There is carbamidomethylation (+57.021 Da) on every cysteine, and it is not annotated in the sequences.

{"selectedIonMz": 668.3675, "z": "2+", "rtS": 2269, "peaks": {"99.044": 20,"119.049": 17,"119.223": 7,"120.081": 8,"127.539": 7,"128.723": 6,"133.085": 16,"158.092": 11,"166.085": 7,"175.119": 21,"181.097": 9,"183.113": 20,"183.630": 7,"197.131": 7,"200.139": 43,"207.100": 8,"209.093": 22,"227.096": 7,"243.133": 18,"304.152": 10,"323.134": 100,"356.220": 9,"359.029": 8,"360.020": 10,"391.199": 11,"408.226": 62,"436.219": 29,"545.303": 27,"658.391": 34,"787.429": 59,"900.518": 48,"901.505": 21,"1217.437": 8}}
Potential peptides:
- (pyro)-QPNILEILQER [99%]
PTMs: cyclisation to pyroglutamate on the N-terminus | Formula: C59H98N16O19 | Precursor mass error: +0.8 ppm | Backbone bonds with an ion: 7 of 10 | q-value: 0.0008 | Organism: Mus musculus | Measured neutral mass: 1334.720 Da | Stretches of unproven order: Q1-P2, L8-E10
Marked peaks:
y1-NH3	158.092
y1	175.119
a2	181.097
b2	209.093
internal LE	243.133
b3	323.134
internal ILE	356.220
a4	408.226
b4	436.219
y4	545.303
y5	658.391
y6	787.429
y7	900.518

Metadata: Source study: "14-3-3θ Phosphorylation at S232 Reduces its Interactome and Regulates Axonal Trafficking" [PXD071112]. The sample analysed here came from Mus musculus. Conditions of this sample: material: cerebral cortex; genotype: 14-3-3θ S232A knock-in; sex: male; time: 3 months of age; extract: anti-14-3-3θ immunoprecipitation. Proteins were proteolysed with trypsin. Fragment spectra were generated by HCD and measured on LTQ Orbitrap Velos.